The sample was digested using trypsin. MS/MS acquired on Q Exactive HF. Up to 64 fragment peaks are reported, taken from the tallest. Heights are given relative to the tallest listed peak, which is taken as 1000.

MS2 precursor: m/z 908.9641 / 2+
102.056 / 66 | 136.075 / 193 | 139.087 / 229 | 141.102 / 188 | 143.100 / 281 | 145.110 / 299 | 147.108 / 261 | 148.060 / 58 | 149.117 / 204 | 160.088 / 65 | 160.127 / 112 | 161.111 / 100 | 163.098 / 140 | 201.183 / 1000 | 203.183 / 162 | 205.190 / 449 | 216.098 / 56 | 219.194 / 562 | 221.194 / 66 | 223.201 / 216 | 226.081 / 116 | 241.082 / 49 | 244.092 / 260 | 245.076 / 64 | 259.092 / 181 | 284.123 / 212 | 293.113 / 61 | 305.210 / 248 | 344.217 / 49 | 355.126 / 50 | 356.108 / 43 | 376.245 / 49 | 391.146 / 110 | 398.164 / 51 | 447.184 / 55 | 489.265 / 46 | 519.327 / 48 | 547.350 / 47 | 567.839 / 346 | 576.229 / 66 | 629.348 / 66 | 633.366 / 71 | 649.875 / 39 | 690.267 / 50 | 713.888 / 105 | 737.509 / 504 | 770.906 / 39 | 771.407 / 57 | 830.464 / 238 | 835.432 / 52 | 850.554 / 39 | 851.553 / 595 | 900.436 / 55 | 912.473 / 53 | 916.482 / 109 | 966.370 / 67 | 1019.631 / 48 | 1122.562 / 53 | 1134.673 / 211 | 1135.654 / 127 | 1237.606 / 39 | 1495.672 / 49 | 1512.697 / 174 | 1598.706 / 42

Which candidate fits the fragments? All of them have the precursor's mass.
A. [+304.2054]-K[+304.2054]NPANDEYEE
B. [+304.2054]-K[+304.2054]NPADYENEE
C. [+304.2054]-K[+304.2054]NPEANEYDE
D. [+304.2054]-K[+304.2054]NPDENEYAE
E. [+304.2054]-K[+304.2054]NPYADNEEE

Candidate B: [+304.2054]-K[+304.2054]NPADYENEE. b and y ion matches: 7 for A, 11 for B, 5 for C, 5 for D and 6 for E.

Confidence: 0.99
Assignments:
102.056,immonium E
136.075,immonium Y
148.060,y(1)
259.092,y(2)-H2O
284.123,PAD internal
305.210,intact tag
391.146,y(3)
398.164,NPAD internal
447.184,PADY internal
567.839,b(5)²⁺
576.229,PADYE internal
690.267,PADYEN internal
713.888,b(7)²⁺
737.509,b(1)
770.906,b(8)²⁺
771.407,b(8)²⁺ M+1
835.432,b(9)²⁺
851.553,b(2)
900.436,precursor-NH3²⁺
966.370,y(8)
1019.631,b(4)
1134.673,b(5)